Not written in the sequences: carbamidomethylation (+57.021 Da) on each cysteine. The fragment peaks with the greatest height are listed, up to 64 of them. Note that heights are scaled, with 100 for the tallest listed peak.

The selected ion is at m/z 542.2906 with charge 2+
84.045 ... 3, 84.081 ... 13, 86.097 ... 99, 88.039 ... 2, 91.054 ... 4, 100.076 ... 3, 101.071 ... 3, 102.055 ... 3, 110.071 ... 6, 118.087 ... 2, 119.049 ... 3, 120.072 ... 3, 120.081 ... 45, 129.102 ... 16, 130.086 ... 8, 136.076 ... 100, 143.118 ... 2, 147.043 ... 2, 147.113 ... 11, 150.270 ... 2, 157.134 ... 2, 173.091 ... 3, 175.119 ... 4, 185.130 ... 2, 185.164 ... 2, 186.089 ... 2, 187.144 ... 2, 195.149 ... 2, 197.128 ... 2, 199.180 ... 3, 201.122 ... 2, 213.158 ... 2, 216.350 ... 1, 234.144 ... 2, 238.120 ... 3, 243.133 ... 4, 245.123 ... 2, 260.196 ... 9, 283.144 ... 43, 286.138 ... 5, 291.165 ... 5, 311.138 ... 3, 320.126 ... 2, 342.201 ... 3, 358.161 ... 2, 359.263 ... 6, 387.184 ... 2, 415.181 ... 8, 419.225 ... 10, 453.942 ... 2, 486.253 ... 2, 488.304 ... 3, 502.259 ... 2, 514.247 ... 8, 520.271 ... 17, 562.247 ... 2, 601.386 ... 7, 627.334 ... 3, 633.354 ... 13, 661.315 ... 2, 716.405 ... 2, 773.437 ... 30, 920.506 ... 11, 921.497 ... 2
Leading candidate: YFGDLEVLK (99%)
Mods: none
Chemical formula: C52H78N10O15
Calculated monoisotopic mass: 1082.5648 Da
Explained intensity: 76%
Cleavages seen: 7 of 8
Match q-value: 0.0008
From protein: ABC transporter, ATP-binding protein (HMP0721_0563, E6MEY0)
Precursor neutral mass: 1082.567 Da
Matched peaks: 84.05 -> E-H2O immonium, 84.08 -> K-NH3 immonium, 86.10 -> L/I immonium, 88.04 -> D immonium, 102.06 -> E immonium, 120.08 -> F immonium, 129.10 -> y1-H2O+, 130.09 -> y1-NH3+, 136.08 -> Y immonium, 147.11 -> y1+, 185.16 -> VL-CO internal, 213.16 -> VL internal, 243.13 -> LE internal, 260.20 -> y2+, 283.14 -> a2+, 286.14 -> GDL internal, 311.14 -> b2+, 342.20 -> LEV internal, 358.16 -> DLE internal, 359.26 -> y3+, 415.18 -> GDLE internal, 488.30 -> y4+, 601.39 -> y5+, 773.44 -> y7+, 920.51 -> y8+

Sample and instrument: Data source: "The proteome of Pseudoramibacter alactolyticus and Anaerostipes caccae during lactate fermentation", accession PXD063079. The study's record names Anaerostipes caccae and Pseudoramibacter alactolyticus. Sample conditions: material: cells; time: mid-exponential phase. Protein digestion was performed with trypsin. Data were collected with HCD fragmentation on Q Exactive.